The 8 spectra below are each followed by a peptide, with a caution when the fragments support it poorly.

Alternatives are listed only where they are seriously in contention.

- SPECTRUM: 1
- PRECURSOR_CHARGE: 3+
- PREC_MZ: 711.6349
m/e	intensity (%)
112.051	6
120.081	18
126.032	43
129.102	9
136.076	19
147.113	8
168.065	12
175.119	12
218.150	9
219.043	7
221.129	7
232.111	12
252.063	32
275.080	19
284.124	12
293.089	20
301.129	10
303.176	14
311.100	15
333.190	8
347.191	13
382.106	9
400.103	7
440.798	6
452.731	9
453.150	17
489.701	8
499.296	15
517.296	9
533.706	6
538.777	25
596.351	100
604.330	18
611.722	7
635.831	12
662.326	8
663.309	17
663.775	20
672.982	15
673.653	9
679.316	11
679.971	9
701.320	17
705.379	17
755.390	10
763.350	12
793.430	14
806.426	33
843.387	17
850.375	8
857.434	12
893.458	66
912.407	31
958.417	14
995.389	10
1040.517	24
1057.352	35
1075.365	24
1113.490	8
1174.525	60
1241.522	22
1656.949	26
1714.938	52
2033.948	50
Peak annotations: y1 +K 147.11 | y2 +A 218.15 | y3 +E 347.19 | y5 +AV 517.30 | y6 +S 604.33 | y7 +T 705.38 | y8 +T 806.43 | y9 +S 893.46 | y10 +F 1040.52 | b2 +YH 301.13 | b7(2+) 453.15 | y1-H2O 129.10 | b9-H3PO4 995.39 | b9-H2O 1075.37 | b10-H2O(2+) 611.72 | F immonium 120.08 | Y immonium 136.08
Likeliest peptide: YHHS[+79.9663]DQGSTFSTTSAVEAK (95%)
Backbone bonds with an ion: 11 of 18; Stretches of unproven order: Y1-H2, H3-G7, S8-T9, A15-V16

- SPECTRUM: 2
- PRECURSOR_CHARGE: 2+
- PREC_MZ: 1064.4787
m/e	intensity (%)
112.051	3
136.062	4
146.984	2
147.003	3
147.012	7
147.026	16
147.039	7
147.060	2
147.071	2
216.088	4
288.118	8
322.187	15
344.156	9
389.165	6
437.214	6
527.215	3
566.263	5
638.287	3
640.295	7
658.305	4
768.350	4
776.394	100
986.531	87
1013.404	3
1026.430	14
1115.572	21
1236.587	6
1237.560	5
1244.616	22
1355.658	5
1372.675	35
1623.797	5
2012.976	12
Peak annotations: y2 +FR 322.19 | y3 +D 437.21 | y4 +E 566.26 | y6 +PL 776.39 | y8 +PI 986.53 | y9 +E 1115.57 | y10 +E 1244.62 | y11 +Q 1372.68 | b3 +TGE 288.12 | b4 +T 389.17 | y11-NH3 1355.66 | b7-H3PO4 658.31
Likeliest peptide: TGETS[+79.9663]SIQEEPIPLEDFR (60%); else TGETSS[+79.9663]IQEEPIPLEDFR (35%)
The fragments leave the site open.

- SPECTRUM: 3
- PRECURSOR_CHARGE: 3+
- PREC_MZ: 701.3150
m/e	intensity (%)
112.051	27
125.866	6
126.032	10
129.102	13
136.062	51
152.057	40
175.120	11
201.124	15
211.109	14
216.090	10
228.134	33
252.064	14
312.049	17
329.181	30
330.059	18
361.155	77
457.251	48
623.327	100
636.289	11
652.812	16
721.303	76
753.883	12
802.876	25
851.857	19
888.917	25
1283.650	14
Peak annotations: y1 +R 175.12 | y4 +PGQ 457.25 | y6 +PS[+79.9663] 721.30 | y6(2+) 361.16 | y16(2+) 851.86 | b2 +LN 228.13 | b3 +T 329.18 | y6-H3PO4 623.33 | y16-H3PO4(2+) 802.88 | y18-H3PO4(2+) 888.92 | b2-NH3 211.11 | b14-H3PO4 1283.65
Likeliest peptide: LNTAGSSSKS[+79.9663]PTGIPS[+79.9663]PGQR (50%); else LNTAGS[+79.9663]SSKSPTGIPS[+79.9663]PGQR (10%); else LNTAGSSS[+79.9663]KSPTGIPS[+79.9663]PGQR (10%); else LNTAGSS[+79.9663]SKSPTGIPS[+79.9663]PGQR (10%); else none of these (20%)
The fragments leave the site open.

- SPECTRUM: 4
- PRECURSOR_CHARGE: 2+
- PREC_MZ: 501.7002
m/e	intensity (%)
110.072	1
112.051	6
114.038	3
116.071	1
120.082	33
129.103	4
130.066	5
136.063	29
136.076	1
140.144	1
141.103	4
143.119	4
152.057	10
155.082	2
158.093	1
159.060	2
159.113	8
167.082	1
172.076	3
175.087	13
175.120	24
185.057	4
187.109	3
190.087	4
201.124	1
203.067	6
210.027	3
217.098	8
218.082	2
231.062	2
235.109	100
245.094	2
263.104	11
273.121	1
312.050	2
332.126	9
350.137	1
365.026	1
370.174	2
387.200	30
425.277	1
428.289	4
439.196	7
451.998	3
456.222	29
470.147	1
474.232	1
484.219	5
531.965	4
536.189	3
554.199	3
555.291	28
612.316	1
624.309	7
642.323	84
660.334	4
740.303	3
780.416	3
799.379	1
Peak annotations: y1 +R 175.12 | y3 +PD 387.20 | y4 +S[+79.9663] 554.20 | y6 +SV 740.30 | b2 +DF 263.10 | b3 +S 350.14 | y1-NH3 158.09 | y2-NH3 273.12 | y3-NH3 370.17 | y4-H3PO4 456.22 | y4-H2O 536.19 | y5-H3PO4 555.29 | y6-H3PO4 642.32 | b2-H2O 245.09 | b3-H2O 332.13 | a2 235.11 | internal-SV-CO 159.11 | internal-SV 187.11 | F immonium 120.08
Likeliest peptide: DFSVS[+79.9663]PDR (99%)
Backbone bonds with an ion: 5 of 7; Stretches of unproven order: D1-F2, P6-D7

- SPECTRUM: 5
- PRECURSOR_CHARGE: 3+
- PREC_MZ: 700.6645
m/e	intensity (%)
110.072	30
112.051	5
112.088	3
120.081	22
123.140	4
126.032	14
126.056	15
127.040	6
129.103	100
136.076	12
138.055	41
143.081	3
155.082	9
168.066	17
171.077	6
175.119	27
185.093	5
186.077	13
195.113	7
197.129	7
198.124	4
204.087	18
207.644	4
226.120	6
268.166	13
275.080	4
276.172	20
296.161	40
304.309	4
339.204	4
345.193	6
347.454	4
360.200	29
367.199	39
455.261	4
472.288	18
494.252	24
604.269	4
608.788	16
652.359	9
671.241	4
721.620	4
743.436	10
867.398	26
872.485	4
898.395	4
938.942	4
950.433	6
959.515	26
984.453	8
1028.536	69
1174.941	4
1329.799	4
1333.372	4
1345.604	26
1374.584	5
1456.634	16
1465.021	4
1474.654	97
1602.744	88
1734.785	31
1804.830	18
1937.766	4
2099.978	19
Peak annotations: y1 +R 175.12 | y3 +NA 360.20 | y5 +ED 604.27 | y8(2+) +NLR 494.25 | y10(2+) +ND 608.79 | y11 +E 1345.60 | y12 +E 1474.65 | y13 +K 1602.74 | y14(2+) +M 867.40 | y15 +A 1804.83 | b3 +[-17.0265]-QLA 296.16 | b4 +A 367.20 | y12-H2O 1456.63 | a2 197.13 | a3 268.17 | a4 339.20 | prec 2099.98 | internal-AA 143.08 | R-NH3 immonium 112.09
Likeliest peptide: [-17.0265]-QLAAMKEENDNLREDNAR (99%)
Backbone bonds with an ion: 10 of 17; Stretches of unproven order: Q1-A3, N9-D10, N11-R13, E14-D15, N16-A17

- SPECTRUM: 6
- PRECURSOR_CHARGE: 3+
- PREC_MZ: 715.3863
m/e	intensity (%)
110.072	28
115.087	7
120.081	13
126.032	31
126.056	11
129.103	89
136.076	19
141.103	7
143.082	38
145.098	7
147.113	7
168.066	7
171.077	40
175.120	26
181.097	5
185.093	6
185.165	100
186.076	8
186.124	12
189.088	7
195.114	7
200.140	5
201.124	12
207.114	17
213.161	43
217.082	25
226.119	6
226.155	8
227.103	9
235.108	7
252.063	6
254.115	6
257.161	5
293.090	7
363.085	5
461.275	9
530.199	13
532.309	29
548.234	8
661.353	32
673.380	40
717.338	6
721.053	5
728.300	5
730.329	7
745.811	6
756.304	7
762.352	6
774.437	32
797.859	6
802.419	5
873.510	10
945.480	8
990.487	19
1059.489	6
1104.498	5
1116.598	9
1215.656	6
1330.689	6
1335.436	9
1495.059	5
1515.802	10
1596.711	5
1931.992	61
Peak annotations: y1 +K 147.11 | y4 +GKE 461.28 | y5 +A 532.31 | y6 +E 661.35 | y7 +I 774.44 | y8 +V 873.51 | y10 +NE 1116.60 | y11 +V 1215.66 | y12 +D 1330.69 | y14 +GK 1515.80 | y18 1931.99 | b2 +VI 213.16 | y1-H2O 129.10 | a2 185.17 | internal-AGK 257.16
Likeliest peptide: VISELSGKDVNEVIEAGKEK (99%)
Backbone bonds with an ion: 11 of 19; Stretches of unproven order: V1-I2, S3-S6, G7-K8, N11-E12, G17-E19

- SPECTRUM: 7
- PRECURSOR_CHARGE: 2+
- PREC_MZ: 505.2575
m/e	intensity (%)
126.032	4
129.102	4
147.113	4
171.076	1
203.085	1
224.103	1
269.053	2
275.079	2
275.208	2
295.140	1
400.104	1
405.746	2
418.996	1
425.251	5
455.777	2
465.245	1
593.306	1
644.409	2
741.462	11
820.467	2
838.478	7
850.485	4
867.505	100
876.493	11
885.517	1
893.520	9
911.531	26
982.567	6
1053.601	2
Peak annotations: y1 +K 147.11 | y2 +K 275.21 | y5 +QIQ 644.41 | y6 +P 741.46 | b2 +TS[+79.9663] 269.05 | y1-H2O 129.10 | y7-H3PO4(2+) 405.75 | b2-H3PO4 171.08
Likeliest peptide: TS[+79.9663]PQIQKK (85%); else none of these (15%)
Backbone bonds with an ion: 4 of 7; Stretches of unproven order: T1-S2, Q4-Q6

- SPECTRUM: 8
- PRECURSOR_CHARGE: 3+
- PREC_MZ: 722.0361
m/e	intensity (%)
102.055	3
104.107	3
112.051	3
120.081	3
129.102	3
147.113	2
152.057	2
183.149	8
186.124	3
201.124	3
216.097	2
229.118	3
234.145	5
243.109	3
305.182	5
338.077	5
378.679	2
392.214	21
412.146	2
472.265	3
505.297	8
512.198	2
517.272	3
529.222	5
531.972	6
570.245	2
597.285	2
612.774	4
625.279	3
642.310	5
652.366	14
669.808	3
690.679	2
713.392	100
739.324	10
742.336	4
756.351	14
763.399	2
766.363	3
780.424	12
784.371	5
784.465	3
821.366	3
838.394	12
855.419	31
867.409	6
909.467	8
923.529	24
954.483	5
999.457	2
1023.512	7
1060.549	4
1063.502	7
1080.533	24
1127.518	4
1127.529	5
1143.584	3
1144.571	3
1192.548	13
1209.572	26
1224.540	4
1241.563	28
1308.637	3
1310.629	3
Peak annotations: y5 517.27 | y7 +PV 713.39 | y9 +PI 923.53 | b4 570.25 | b6 +TL 784.37 | b8 +TN 999.46 | b9 +Q 1127.53 | b10 +N 1241.56 | b11(2+) +P 669.81 | b4-H3PO4 472.27 | b6-H2O 766.36 | b7-H2O 867.41 | b10-H3PO4 1143.58 | b10-NH3 1224.54 | b10-NH3(2+) 612.77 | F immonium 120.08
Likeliest peptide: RFS[+79.9663]VTLTNQNPIPVSPASR (90%)
Backbone bonds with an ion: 8 of 18; Stretches of unproven order: R1-V4, T5-L6, T7-N8, P13-V14, S15-R19

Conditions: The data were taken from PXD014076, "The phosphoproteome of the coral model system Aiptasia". Taxon: Exaiptasia diaphana. Cleavage enzyme: trypsin. The peak lists were processed by MaxQuant, which moves fragments of known charge to their 1+ m/z.